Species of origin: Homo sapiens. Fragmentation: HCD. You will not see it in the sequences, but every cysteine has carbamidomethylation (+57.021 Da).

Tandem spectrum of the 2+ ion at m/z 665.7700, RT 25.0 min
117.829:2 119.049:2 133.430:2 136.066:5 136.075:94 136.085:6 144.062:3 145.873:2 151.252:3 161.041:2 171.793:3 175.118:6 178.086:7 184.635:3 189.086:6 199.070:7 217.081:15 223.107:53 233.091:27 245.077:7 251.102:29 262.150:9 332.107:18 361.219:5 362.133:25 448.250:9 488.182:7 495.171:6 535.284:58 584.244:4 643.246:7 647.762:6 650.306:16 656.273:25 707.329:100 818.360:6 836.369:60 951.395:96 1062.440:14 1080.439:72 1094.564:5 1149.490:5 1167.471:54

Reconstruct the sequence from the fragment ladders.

The neutral mass is 1329.525 Da for the 2+ precursor at m/z 665.7700.

Starting from water plus a proton (19.018), the y series reads from the C-terminus:
y1 175.118: +156.100 = R
y2 262.150: +87.032 = S
y3 361.219: +99.069 = V
y4 448.250: +87.031 = S
y5 535.284: +87.034 = S
y6 650.306: +115.022 = D
y7 707.329: +57.023 = G
y8 836.369: +129.040 = E
y9 951.395: +115.026 = D
y10 1080.439: +129.044 = E
y11 1167.471: +87.032 = S
From the final y ion to the whole peptide (MH+): 163.06 = Y

b series, read from the N-terminus, starting from a proton (1.007):
b2 251.102: +250.095 = a gap that fits S + Y (order open)
b4 495.171: +244.069 = a gap that fits D + E, or M(+15.99) + P (order open)

Peptide: YSEDEGDSSVSR | calculated mass: 1329.532 Da.

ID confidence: very strong, 99%
Ions assigned:
707.33	y7
951.40	y9
136.08	imm. Y
1080.44	y10
836.37	y8
535.28	y5
1167.47	y11
223.11	a2
251.10	b2
233.09	b2-18
362.13	b3-18
332.11	int(SED)
650.31	y6
217.08	int(SE)
1062.44	y10-18
262.15	y2
448.25	y4
245.08	int(ED)
199.07	int(SE-18)
189.09	int(SE-28)
818.36	y8-18
175.12	y1
495.17	b4
361.22	y3
584.24	y11(2+)